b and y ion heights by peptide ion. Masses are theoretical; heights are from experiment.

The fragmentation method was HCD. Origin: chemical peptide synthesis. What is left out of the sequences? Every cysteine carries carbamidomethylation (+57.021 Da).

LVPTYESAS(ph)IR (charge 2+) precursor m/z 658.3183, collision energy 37
175.119 69 y1
213.160 45 b2
288.203 100 y2
455.201 10 y3
552.242 15 y9²⁺
613.271 28 y5
742.313 21 y6
905.376 47 y7
1103.477 17 y9

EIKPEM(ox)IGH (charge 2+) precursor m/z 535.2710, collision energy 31
156.077 60 y1
213.098 22 y2
243.134 5 b2
299.166 1 b5²⁺
326.182 7 y3
350.160 7 y6²⁺
414.208 45 y7²⁺
468.282 1 b4
470.750 10 y8²⁺
473.218 5 y4
597.324 2 b5
602.260 3 y5
699.313 100 y6
744.360 2 b6
827.408 16 y7
914.465 6 b8

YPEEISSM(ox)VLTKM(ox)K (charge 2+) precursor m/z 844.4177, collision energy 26
147.113 5 y1
261.123 13 b2
294.148 28 y2
390.166 17 b3
422.243 21 y3
519.209 39 b4
523.291 30 y4
585.317 4 y10²⁺
632.293 28 b5
636.375 13 y5
649.838 11 y11²⁺
714.360 21 y12²⁺
719.325 9 b6
735.443 7 y6
762.886 100 y13²⁺
771.365 11 b13²⁺
969.511 14 y8
1052.460 11 b9
1056.543 48 y9
1165.545 19 b10
1169.627 19 y10
1266.592 6 b11
1298.669 8 y11
1394.687 11 b12
1427.712 9 y12

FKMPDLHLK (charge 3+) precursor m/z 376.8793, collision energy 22
147.113 7 y1
199.132 11 y3²⁺
255.674 100 y4²⁺
260.197 11 y2
276.171 27 b2
310.149 7 b5²⁺
361.713 59 y6²⁺
397.256 20 y3
407.211 23 b3
427.234 73 y7²⁺
435.221 7 b7²⁺
491.281 36 y8²⁺
510.340 11 y4
619.291 32 b5
625.367 11 y5
722.420 61 y6
853.460 5 y7

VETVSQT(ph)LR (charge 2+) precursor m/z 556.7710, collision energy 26
175.119 10 y1
229.118 72 b2
288.203 16 y2
330.166 24 b3
342.657 2 y5²⁺
392.192 2 y6²⁺
429.234 3 b4
442.716 9 y7²⁺
469.217 3 y3
516.266 2 b5
597.276 6 y4
684.308 91 y5
783.376 32 y6
884.424 100 y7
1013.466 10 y8

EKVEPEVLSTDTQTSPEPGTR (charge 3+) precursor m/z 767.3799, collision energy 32
175.119 5 y1
215.624 4 y4²⁺
258.145 7 b2
328.672 15 y6²⁺
333.188 2 y3
357.213 13 b3
372.188 4 y7²⁺
406.213 1 b7²⁺
430.241 76 y4
462.755 1 b8²⁺
486.256 16 b4
559.283 6 y5
583.309 3 b5
614.309 1 b11²⁺
656.336 100 y6
664.833 3 b12²⁺
712.351 7 b6
743.368 52 y7
745.360 4 y14²⁺
811.420 15 b7
844.416 59 y8
924.504 9 b8
972.474 14 y9
1011.536 5 b9
1021.997 1 y19²⁺
1073.522 7 y10
1112.583 2 b10
1188.549 5 y11
1227.610 6 b11
1289.597 3 y12
1328.658 2 b12
1376.629 4 y13
1456.717 2 b13

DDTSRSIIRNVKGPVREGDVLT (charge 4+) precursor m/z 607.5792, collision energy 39
120.066 19 y1
231.061 2 b2
233.150 2 y2
522.775 3 b9²⁺
579.797 2 b10²⁺
599.003 3 b16³⁺
629.331 1 b11²⁺
661.024 12 b18³⁺
693.378 6 b12²⁺
699.366 100 b19³⁺
732.389 8 b20³⁺
770.084 2 b21³⁺
770.434 2 y14²⁺

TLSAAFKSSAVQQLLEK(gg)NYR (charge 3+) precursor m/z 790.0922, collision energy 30
175.119 11 y1
215.139 44 b2
302.171 11 b3
338.182 8 y2
373.208 2 b4
412.206 3 y5²⁺
444.245 8 b5
452.225 19 y3
468.749 14 y6²⁺
525.291 5 y7²⁺
532.293 7 b11²⁺
591.314 5 b6
596.322 13 b12²⁺
653.349 5 y9²⁺
660.351 21 b13²⁺
694.363 41 y4
702.883 3 y10²⁺
716.893 6 b14²⁺
823.406 80 y5
825.434 7 y13²⁺
889.481 11 y14²⁺
893.473 4 b9
936.490 100 y6
963.016 13 y15²⁺
964.510 20 b10
998.534 13 y16²⁺
1034.053 11 y17²⁺
1049.574 51 y7
1063.578 25 b11
1077.569 52 y18²⁺
1177.632 35 y8
1191.637 15 b12
1305.691 15 y9
1319.695 4 b13
1404.759 3 y10
1649.861 3 y13